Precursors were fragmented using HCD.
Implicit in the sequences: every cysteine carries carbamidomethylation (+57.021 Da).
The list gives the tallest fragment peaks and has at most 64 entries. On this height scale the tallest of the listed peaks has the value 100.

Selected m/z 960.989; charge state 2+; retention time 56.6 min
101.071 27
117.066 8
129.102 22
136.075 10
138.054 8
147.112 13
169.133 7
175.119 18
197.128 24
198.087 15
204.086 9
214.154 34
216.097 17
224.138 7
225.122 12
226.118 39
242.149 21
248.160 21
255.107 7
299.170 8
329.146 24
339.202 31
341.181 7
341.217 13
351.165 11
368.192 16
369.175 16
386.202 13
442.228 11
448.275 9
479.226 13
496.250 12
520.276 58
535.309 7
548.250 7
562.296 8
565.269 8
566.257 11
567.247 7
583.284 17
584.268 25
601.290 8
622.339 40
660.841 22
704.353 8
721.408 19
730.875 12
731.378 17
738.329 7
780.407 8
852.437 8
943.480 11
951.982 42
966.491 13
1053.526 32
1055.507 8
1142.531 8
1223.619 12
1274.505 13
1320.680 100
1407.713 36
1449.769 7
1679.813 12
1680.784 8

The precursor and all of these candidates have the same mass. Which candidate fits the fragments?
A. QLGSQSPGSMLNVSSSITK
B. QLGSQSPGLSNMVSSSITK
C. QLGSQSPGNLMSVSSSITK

Option B. How many b and y ions match? 16 for A, 18 for B and 16 for C.

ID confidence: 0.99
Fragment ions: 1320.680: y13 | 951.982: prec-H2O^2 | 622.339: y6 | 1407.713: y14 | 214.154: a2 | 1053.526: y10 | 101.071: a1 | 584.268: b6-NH3 | 660.841: y13^2 | 129.102: y1-H2O | 248.160: y2 | 242.149: b2 | 721.408: y7 | 583.284: b6-H2O | 216.097: int. SQ | 368.192: b4-H2O | 369.175: b4-NH3 | 198.087: int. SQ-H2O | 386.202: b4 | 147.112: y1 | 966.491: y9 | 1223.619: y12 | 496.250: b5-H2O | 1679.813: y17 | 225.122: b2-NH3 | 448.275: y4 | 704.353: y14^2 | 601.290: b6 | 299.170: b3 | 535.309: y5 | 224.138: b2-H2O